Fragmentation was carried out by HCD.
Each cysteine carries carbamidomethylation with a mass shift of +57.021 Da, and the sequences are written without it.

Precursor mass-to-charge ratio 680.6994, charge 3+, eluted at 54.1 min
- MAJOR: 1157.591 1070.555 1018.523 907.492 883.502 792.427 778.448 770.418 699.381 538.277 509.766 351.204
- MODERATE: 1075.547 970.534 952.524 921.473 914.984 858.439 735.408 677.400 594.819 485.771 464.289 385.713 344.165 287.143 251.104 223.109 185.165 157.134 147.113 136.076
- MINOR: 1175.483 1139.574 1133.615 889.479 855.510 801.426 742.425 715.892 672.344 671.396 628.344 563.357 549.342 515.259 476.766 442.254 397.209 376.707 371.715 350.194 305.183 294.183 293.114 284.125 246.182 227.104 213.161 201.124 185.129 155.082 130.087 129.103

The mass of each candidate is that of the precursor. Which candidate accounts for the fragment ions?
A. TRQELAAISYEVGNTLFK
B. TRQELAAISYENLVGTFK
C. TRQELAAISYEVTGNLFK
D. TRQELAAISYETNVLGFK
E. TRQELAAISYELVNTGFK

Final answer: D, TRQELAAISYETNVLGFK.

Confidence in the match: confident
Peaks accounted for: 770.418: b7+, 778.448: y7+, 907.492: y8+, 1157.591: y10+, 883.502: b8+, 1070.555: y9+, 699.381: b6+, 351.204: y3+, 136.076: imm(Y), 223.109: internal SY-CO, 464.289: y4+, 952.524: b9-H2O+, 147.113: y1+, 970.534: b9+, 385.713: b7++, 185.165: internal VL-CO, 677.400: y6+, 157.134: internal LA-CO, 485.771: b9++, 251.104: internal SY, 185.129: internal LA, 628.344: b5+, 889.479: y8-H2O+, 1139.574: y10-H2O+, 213.161: internal VL, 855.510: a8+, 742.425: a7+, 476.766: b9-H2O++, 350.194: b6++, 130.087: y1-NH3+, 129.103: y1-H2O+, 515.259: b4+, 201.124: internal IS, 293.114: internal YE, 442.254: b8++, 376.707: b7-H2O++, 294.183: y2+, 563.357: y5+